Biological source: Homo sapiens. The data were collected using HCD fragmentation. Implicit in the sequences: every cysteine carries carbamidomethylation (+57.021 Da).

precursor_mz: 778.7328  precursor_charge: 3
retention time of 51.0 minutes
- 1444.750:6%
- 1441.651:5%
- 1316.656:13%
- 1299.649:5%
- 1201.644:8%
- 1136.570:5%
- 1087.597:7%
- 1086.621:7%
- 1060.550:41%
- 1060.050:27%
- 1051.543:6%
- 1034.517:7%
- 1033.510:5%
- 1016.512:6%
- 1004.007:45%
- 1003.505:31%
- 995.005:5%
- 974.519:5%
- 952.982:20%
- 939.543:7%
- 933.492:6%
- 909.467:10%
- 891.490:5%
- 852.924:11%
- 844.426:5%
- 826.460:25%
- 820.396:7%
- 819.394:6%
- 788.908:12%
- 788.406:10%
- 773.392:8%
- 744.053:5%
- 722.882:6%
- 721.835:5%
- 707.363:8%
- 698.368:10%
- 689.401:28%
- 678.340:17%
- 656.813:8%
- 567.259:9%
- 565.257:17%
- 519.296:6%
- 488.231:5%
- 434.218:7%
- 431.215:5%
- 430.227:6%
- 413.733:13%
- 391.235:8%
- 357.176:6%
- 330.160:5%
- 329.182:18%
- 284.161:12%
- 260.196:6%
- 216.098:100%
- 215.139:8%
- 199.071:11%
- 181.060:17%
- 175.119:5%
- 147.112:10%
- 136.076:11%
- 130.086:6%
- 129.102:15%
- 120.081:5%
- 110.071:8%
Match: SQLTSLEMKDDFLHGLQMLK
Confidence in the match: very high
Elemental formula: C102H168N26O32S2
Calculated monoisotopic mass: 2333.1759 Da
Precursor error: +0.3 ppm
Explained intensity: 70%
Backbone bonds with an ion: 17 of 19
From protein: Protein O-mannose kinase (POMK, Q9H5K3)
Taxon: Homo sapiens
Fragment matches: y1 (147.112); y2 (260.196); y3 (391.235); y4 (519.296); y6 (689.401); y7 (826.460); y7^2 (413.733); y8 (939.543); y9 (1086.621); y10 (1201.644); y11 (1316.656); y12 (1444.750); y12^2 (722.882); y13^2 (788.406); y14^2 (852.924); y15^2 (909.467); y16^2 (952.982); y17^2 (1003.505); y18^2 (1060.050); b2 (216.098); b3 (329.182); b4 (430.227); y1-H2O (129.102); y1-NH3 (130.086); y11-NH3 (1299.649); y18-NH3^2 (1051.543); b2-NH3 (199.071); internal-LT (215.139); internal-TSLE (431.215); immonium H (110.071); immonium F (120.081); y13^2 M+1 (788.908); y17^2 M+1 (1004.007); y18^2 M+1 (1060.550)